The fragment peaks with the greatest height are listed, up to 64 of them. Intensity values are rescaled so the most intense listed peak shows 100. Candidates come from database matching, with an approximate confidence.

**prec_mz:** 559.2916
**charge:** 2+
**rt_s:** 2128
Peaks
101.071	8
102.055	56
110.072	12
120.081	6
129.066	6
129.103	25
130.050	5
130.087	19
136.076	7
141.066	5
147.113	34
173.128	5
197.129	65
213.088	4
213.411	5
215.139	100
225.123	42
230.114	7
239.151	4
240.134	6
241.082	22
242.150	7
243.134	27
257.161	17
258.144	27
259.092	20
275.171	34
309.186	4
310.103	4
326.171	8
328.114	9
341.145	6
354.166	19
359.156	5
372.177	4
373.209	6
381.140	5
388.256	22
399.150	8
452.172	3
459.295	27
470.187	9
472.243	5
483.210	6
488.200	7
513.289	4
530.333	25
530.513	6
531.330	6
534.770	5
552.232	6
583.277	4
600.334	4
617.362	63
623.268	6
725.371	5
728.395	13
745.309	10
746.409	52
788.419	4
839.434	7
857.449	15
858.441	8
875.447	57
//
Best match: ELEESAAIQK - secure, 99%
Modified residues: none; Theoretical neutral mass: 1116.5663 Da; Precursor error: +2.1 ppm; Share of listed intensity explained: 72%; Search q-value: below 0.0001; Neutral mass: 1116.569 Da; Order not shown by the fragments: E1-L2
Fragment ions:
  147.11 y1+ +K
  275.17 y2+ +Q
  388.26 y3+ +I
  459.30 y4+ +A
  530.33 y5+ +A
  617.36 y6+ +S
  309.19 y6++
  746.41 y7+ +E
  875.45 y8+ +E
  243.13 b2+ +EL
  372.18 b3+ +E
  129.10 y1-H2O+
  130.09 y1-NH3+
  257.16 y2-H2O+
  258.14 y2-NH3+
  600.33 y6-NH3+
  728.40 y7-H2O+
  225.12 b2-H2O+
  354.17 b3-H2O+
  483.21 b4-H2O+
  102.06 a1+
  215.14 a2+
  230.11 internal-SAA
  241.08 internal-EE-H2O
  242.15 internal-IQ
  259.09 internal-EE
  359.16 internal-ESAA
  101.07 imm Q

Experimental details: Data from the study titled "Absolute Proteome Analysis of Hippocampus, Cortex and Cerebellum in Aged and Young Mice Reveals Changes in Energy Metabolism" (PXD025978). This sample is of Mus musculus origin. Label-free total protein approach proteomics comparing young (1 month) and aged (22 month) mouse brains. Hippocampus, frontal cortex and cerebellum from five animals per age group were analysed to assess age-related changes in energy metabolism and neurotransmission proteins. Sample details: strain: C57BL/10J; extract: SDS lysate, MED FASP LysC and trypsin digest. The digestion used trypsin. Spectra were acquired by HCD fragmentation; the instrument was Q Exactive HF.